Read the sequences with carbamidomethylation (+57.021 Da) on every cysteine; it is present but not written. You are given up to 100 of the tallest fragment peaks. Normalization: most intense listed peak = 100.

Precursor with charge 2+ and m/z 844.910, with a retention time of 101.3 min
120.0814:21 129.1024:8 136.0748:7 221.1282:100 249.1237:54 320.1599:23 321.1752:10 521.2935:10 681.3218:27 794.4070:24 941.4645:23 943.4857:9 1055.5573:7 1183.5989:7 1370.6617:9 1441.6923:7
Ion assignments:
ion	m/z
y3	321.18
y5	521.29
y6	681.32
y7	794.41
y8	941.46
y10	1183.60
b2	249.12
b3	320.16
y1-H2O	129.10
a2	221.13
Imm-F	120.08
Peptide: TFAADELFICSLSSK
Estimated confidence: 0.99
Runners-up: nothing close
Modified residues: only the fixed ones
Monoisotopic mass: 1687.8127 Da
Matched intensity: 89%
Cleavages seen: 8 of 14
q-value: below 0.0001
From protein: Glutamate synthase large subunit (gltB, A0AAX1K0V6)
Location: 181-195
Protein's organism: Streptococcus mutans
Neutral mass: 1687.805 Da

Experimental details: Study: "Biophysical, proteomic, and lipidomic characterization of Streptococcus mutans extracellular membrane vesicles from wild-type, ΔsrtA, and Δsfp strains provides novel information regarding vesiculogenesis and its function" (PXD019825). This sample is of Streptococcus mutans serotype C origin. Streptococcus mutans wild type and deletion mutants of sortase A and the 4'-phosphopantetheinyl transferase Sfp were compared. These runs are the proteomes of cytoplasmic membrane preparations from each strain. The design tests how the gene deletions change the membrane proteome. The sample: material: cytoplasmic membrane; medium: Terleckyj defined medium; genotype: sfp deletion. Enzymatic digestion was performed using trypsin. The experiment used Q Exactive HF as its mass spectrometer.